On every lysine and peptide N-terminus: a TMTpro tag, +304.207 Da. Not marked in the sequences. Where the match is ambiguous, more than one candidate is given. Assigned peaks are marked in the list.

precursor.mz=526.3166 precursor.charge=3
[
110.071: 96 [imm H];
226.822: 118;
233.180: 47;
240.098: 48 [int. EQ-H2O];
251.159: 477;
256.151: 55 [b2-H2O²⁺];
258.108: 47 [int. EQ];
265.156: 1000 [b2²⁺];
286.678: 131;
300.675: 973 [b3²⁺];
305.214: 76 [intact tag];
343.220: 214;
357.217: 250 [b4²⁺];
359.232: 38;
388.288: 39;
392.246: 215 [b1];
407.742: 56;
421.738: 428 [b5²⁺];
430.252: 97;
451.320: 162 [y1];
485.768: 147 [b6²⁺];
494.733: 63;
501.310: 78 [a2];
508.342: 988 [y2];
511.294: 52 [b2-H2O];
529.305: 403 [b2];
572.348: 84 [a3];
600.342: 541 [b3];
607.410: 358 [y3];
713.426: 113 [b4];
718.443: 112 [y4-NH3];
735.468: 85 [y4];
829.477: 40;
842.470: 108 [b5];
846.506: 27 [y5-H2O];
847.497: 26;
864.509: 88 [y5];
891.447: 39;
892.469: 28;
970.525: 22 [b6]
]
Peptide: SHAIEQVGK (very strong)
Monoisotopic mass: 1575.9230 Da; Intensity explained: 82%; Bond coverage: 8 of 8; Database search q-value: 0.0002; Order not shown by the fragments: none

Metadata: The digesting enzyme was trypsin. Instrument | Orbitrap Fusion Lumos.